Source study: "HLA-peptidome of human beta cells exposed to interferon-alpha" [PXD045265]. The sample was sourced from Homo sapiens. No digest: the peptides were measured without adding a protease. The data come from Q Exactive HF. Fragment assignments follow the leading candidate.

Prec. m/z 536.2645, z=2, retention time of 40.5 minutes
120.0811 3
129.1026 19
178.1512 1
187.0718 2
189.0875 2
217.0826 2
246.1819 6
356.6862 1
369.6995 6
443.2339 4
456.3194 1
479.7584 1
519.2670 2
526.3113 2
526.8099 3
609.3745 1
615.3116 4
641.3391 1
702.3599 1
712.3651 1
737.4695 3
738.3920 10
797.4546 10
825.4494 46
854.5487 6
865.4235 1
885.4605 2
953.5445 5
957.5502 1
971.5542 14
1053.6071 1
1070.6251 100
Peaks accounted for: 526.3113 y4, 641.3391 y5 +D, 738.3920 y6 +P, 369.6995 y6++, 885.4605 y7 +F, 443.2339 y7++, 187.0718 b2 +GE, 120.0811 immonium F
Interpretation: GEFPDLHRT (fairly high)
PTMs: none
Chemical formula: C47H70N14O15
Monoisotopic mass: 1070.5145 Da
Intensity explained: 11%
Protein match: TraB domain-containing protein (TRABD, Q9H4I3)
Apparently also in the isolation window: SELREPLKV (2+, m/z 535.81): 217.0826 b2, 246.1819 y2, 456.3194 y4, 615.3116 b5, 712.3651 b6, 825.4494 b7, 854.5487 y7, 953.5445 b8